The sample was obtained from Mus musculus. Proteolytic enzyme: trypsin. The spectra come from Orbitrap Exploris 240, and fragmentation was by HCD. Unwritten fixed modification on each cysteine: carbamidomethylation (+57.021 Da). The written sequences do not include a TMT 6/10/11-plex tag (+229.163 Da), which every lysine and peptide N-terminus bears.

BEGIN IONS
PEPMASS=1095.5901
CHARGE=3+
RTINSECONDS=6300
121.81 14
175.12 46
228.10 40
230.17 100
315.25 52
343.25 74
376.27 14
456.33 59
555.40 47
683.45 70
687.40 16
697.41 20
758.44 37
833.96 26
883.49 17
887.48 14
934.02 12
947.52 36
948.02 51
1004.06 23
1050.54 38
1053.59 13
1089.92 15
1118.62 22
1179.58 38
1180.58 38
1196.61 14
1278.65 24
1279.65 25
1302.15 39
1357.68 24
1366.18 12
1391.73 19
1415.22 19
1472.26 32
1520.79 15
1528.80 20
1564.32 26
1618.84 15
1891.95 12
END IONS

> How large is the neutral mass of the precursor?
3283.748 Da, obtained as 3 × (m/z − 1.00728).

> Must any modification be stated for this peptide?
Modifications to report: none.

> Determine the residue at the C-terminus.
That is arginine (R).

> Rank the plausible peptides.
1. LIVQPNTRLEGSEVQLVEYEASAAGLIR [99%]

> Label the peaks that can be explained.
y1 175.12
cleaved tag 230.17
a1 315.25
b1 343.25
b2 456.33
b3 555.40
b4 683.45
y7 687.40
b10^2 697.41
y8 758.44
b13^2 833.96
b14^2 883.49
y9 887.48
b15^2 947.52
b15^2 isotope 948.02
b16^2 1004.06
y10 1050.54
b17^2 1053.59
prec-NH3^3 1089.92
y11 1179.58
y11 isotope 1180.58
y12 1278.65
y12 isotope 1279.65
y13 1391.73
y26^2 1415.22
y15 1618.84
y18 1891.95

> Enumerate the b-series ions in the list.
b1, b2, b3, b4, b10, b13, b14, b15, b16 and b17.

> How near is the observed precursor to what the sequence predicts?
-15.0 ppm, based on a calculated m/z of 1095.6066.

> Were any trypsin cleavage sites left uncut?
1, namely after R8.

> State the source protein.
Dipeptidyl peptidase 3 (Dpp3, Q99KK7), residues 671 to 698.